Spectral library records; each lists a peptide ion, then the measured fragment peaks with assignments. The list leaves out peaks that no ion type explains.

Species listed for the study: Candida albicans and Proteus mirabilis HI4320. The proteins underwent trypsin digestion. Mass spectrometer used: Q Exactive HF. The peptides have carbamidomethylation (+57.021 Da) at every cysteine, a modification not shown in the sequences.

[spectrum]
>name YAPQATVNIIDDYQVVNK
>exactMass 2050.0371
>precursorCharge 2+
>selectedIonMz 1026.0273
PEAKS
129.1023=30 y1-H2O
130.0861=11 y1-NH3
136.0758=43 imm. Y
147.1128=15 y1
207.1129=13 a2
243.1448=15 y2-H2O
244.1286=14 y2-NH3
261.1557=52 y2
297.1556=100 internal APQ
315.1675=9 internal TVN
327.2027=10 internal VNI
344.1451=8 internal IDD
360.2231=33 y3
368.1949=12 internal APQA
391.1951=10 internal YQV
398.2042=29 internal PQAT
407.1541=9 internal DYQ
459.2957=26 y4
497.2722=11 internal PQATV
522.1801=16 internal DDYQ
587.3492=10 y5
611.3126=17 internal PQATVN
750.4082=21 y6
865.4420=13 y7
980.4607=18 y8
1093.5454=19 y9
1206.6342=10 y10
1320.6691=16 y11
Confidence: 99%

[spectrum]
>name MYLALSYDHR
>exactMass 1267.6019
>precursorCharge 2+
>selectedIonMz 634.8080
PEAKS
136.0758=37 imm. Y
157.1091=3 y1-H2O
157.1331=7 internal LA-CO
158.0925=4 y1-NH3
175.1189=33 y1
183.1122=4 internal LS-H2O
185.1282=7 internal LA
201.1230=3 internal LS
249.1591=8 internal YL-CO
267.1160=100 a2
277.1522=6 internal YL
295.1122=40 b2
295.1510=8 y2-NH3
312.1777=100 y2
348.1911=6 internal YLA
408.1952=16 b3
590.2689=4 y4
660.2804=4 y5-NH3
677.2993=19 y5
790.3858=15 y6
843.4043=3 y7-H2O
844.3936=3 y7-NH3
861.4232=22 y7
974.5051=14 y8
Confidence: 99%